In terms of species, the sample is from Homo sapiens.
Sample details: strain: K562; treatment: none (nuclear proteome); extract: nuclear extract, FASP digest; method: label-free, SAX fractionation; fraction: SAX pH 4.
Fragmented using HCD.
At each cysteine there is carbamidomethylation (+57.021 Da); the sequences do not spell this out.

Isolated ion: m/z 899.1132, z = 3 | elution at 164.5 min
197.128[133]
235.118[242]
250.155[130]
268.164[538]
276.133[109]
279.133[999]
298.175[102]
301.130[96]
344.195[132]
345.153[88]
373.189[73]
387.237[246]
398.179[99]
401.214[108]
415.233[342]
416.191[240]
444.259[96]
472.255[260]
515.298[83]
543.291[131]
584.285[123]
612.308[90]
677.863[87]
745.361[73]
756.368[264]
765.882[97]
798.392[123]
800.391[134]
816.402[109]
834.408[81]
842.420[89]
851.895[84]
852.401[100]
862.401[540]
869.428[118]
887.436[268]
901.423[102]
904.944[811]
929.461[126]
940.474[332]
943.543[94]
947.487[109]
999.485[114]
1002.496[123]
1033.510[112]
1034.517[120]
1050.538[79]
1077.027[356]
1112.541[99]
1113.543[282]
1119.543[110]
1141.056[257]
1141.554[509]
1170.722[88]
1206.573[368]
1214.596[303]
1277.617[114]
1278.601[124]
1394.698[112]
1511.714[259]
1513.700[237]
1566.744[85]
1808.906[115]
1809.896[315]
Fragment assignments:
int PV 197.128
int PH 235.118
b3-H2O 250.155
b3 268.164
int FGA 276.133
y2 279.133
int PLS 298.175
int YH 301.130
int PVF 344.195
int ASW 345.153
a4 387.237
y3-H2O 398.179
int PVFG 401.214
b4 415.233
y3 416.191
a5 444.259
b5 472.255
a6 515.298
b6 543.291
int PSVYH 584.285
b7-H2O 612.308
y14++ 756.368
b8-H2O 798.392
b8 816.402
y7 862.401
b9-H2O 869.428
b9 887.436
y17++ 904.944
y18++ 940.474
y19++ 1033.510
y20++ 1077.027
y21++ 1112.541
y10 1119.543
y22++ 1141.056
y22++ isotope 1141.554
y11 1206.573
y23++ 1214.596
y12 1277.617
y14 1511.714
y17 1808.906
Peptide: APVFGASWAPLSPHASGSLPSVYHPY (99%)
Formula: C128H179N31O34 | Calculated monoisotopic mass: 2694.3231 Da | Error: -2.0 ppm | Matched intensity: 77% | Bond coverage: 14 of 25 | Taxon: Homo sapiens | Observed mass: 2694.318 Da | Order not fixed by the main ion series: A1-V3, P10-S12, P13-H14, G17-L19, P20-Y23, P25-Y26